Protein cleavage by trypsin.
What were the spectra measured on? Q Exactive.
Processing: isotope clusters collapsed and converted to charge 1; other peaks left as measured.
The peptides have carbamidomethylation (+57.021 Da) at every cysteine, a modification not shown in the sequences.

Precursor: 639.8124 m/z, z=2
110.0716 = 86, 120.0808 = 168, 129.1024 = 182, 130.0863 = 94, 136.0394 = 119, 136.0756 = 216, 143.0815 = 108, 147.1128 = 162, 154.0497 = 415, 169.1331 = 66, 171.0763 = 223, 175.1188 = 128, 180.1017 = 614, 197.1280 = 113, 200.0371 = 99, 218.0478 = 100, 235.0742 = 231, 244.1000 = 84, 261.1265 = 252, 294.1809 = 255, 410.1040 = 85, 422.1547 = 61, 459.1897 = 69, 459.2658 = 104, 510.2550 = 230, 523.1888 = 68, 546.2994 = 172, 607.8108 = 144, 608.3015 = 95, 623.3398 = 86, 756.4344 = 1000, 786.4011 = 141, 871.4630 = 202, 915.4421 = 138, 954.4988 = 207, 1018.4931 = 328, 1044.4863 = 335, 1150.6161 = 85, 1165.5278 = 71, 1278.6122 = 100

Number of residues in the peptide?
Length: 11 residues.

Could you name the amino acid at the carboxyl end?
Arginine, i.e. R.

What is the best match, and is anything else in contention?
{"LM[Oxidation]M[Oxidation]DPLSGLNR": "confident"}

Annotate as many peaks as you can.
175.1188 y1
197.1280 b2-64
261.1265 b2
410.1040 int. M[Oxidation]M[Oxidation]D
459.1897 b4-64
459.2658 y4
523.1888 b4
546.2994 y5
607.8108 prec-64^2
756.4344 y7
871.4630 y8
954.4988 y9-64
1018.4931 y9
1165.5278 y10
1278.6122 prec

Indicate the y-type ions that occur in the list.
y1, y4, y5, y7, y8, y9 and y10.